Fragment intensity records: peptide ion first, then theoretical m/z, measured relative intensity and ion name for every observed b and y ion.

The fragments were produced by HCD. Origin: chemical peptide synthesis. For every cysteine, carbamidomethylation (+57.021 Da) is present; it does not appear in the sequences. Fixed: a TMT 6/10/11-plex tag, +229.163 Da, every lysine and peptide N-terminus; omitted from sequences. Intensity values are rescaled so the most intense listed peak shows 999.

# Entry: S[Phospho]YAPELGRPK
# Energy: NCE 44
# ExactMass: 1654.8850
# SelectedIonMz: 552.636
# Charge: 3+
mass/charge,Relative intensity,ion
1096.668,40,y8
1025.630,180,y7
928.578,20,y6
857.364,40,b5
799.535,50,y5
631.269,180,b3
630.369,90,y9++
560.232,40,b2
548.837,170,y8++
513.319,400,y7++
473.328,999,y2
464.793,20,y6++
400.271,420,y5++
397.169,100,b1
376.276,280,y1
343.729,40,y4++
315.218,30,y3++
237.168,130,y2++

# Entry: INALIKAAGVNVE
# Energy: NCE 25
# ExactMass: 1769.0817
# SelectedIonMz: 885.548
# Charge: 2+
mass/charge,Relative intensity,ion
1427.842,40,y12
1242.762,30,y10
1182.797,20,b7
1129.678,30,y9
1111.760,30,b6
1016.594,70,y8
812.022,999,b12++
762.487,360,b11++
754.502,80,b5
705.466,509,b10++
659.336,20,y7
655.932,80,b9++
641.418,70,b4
627.421,270,b8++
591.902,70,b7++
588.299,40,y6
556.384,80,b6++
528.334,30,b3
457.297,20,b2
361.172,30,y3
343.254,90,b1

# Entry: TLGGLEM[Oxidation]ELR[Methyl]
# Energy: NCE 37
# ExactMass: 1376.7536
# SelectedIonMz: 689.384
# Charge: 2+
mass/charge,Relative intensity,ion
1076.550,100,b8
1047.550,50,y9
947.507,40,b7
934.466,60,y8
800.472,420,b6
671.429,310,b5
578.297,20,y4
558.345,240,b4
501.323,120,b3
444.302,220,b2
431.261,90,y3
331.218,460,b1
302.219,999,y2
189.135,649,y1

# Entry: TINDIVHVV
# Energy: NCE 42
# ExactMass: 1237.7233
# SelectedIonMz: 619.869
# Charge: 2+
mass/charge,Relative intensity,ion
885.524,260,b6
786.456,430,b5
673.372,999,b4
558.345,60,b3
511.795,10,b7++
444.302,70,b2
354.214,50,y3
331.218,80,b1
217.155,20,y2

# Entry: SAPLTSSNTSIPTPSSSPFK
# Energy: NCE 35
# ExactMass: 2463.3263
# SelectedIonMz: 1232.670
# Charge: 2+
mass/charge,Relative intensity,ion
1866.965,20,y16
1844.944,10,b17
1765.917,30,y15
1678.885,20,y14
1591.853,20,y13
1486.795,60,b13
1477.810,30,y12
1385.747,10,b12
1376.762,60,y11
1289.730,180,y10
1288.695,290,b11
1176.646,999,y9
1175.611,360,b10
1088.578,120,b9
1079.593,50,y8
987.531,90,b8
978.546,500,y7
883.462,30,y15++
881.493,30,y6
873.488,60,b7
794.461,80,y5
786.456,70,b6
707.429,150,y4
699.424,130,b5
620.397,460,y3
598.376,140,b4
523.344,20,y2
485.292,30,b3
388.239,310,b2
376.276,170,y1
317.202,140,b1

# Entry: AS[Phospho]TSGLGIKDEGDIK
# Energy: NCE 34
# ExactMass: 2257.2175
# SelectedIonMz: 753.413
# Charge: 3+
mass/charge,Relative intensity,ion
905.478,150,y6
896.017,280,y13++
885.440,180,b13++
845.493,230,y12++
827.926,50,b12++
801.977,160,y11++
790.451,400,y5
773.466,100,y10++
734.894,180,b10++
716.924,280,y9++
688.414,70,y8++
677.381,90,b9++
661.408,270,y4
631.871,220,y7++
604.387,60,y3
489.360,999,y2
468.206,70,b2
376.276,739,y1
301.207,270,b1

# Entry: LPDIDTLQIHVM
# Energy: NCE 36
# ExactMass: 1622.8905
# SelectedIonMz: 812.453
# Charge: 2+
mass/charge,Relative intensity,ion
1238.719,529,b9
1125.635,999,b8
997.577,519,b7
884.493,619,b6
783.445,609,b5
688.393,270,b10++
668.418,170,b4
627.328,70,y5
555.334,450,b3
386.186,549,y3
343.254,759,b1
249.127,100,y2